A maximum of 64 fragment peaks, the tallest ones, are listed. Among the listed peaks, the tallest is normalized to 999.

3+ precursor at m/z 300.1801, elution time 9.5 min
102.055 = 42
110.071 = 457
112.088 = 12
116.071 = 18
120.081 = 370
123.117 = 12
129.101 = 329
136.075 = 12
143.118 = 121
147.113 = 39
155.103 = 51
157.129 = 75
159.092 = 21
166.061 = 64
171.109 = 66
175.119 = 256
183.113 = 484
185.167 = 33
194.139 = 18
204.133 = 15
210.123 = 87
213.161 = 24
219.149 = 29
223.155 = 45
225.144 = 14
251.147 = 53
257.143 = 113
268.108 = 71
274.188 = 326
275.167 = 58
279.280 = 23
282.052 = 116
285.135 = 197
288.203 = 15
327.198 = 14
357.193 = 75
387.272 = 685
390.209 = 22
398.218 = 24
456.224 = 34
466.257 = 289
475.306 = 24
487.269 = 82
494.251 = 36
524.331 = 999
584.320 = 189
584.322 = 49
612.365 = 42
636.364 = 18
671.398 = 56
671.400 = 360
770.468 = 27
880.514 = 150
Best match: QVFHIVR, secure, 99%
Mods: none; Theoretical neutral mass: 897.5185 Da; Error: -0.0 ppm; Share of listed intensity explained: 54%; Order not fixed by the main ion series: none
Peak labels:
102.055 = 42 <?>
110.071 = 457 <Imm-H>
112.088 = 12 <Imm-R-NH3>
116.071 = 18 <?>
120.081 = 370 <Imm-F>
123.117 = 12 <?>
129.101 = 329 <?>
136.075 = 12 <?>
143.118 = 121 <?>
147.113 = 39 <?>
155.103 = 51 <?>
157.129 = 75 <?>
159.092 = 21 <?>
166.061 = 64 <?>
171.109 = 66 <?>
175.119 = 256 <y1>
183.113 = 484 <?>
185.167 = 33 <int. IV-CO>
194.139 = 18 <y3++>
204.133 = 15 <?>
210.123 = 87 <b2-H2O>
213.161 = 24 <int. IV>
219.149 = 29 <?>
223.155 = 45 <?>
225.144 = 14 <?>
251.147 = 53 <?>
257.143 = 113 <?>
268.108 = 71 <?>
274.188 = 326 <y2>
275.167 = 58 <?>
279.280 = 23 <?>
282.052 = 116 <?>
285.135 = 197 <int. FH>
288.203 = 15 <?>
327.198 = 14 <?>
357.193 = 75 <b3-H2O>
387.272 = 685 <y3>
390.209 = 22 <?>
398.218 = 24 <int. FHI>
456.224 = 34 <?>
466.257 = 289 <?>
475.306 = 24 <?>
487.269 = 82 <?>
494.251 = 36 <b4-H2O>
524.331 = 999 <y4>
584.320 = 189 <?>
584.322 = 49 <?>
612.365 = 42 <?>
636.364 = 18 <?>
671.398 = 56 <y5>
671.400 = 360 <?>
770.468 = 27 <y6>
880.514 = 150 <?>

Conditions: The protein sample was treated with trypsin for digestion.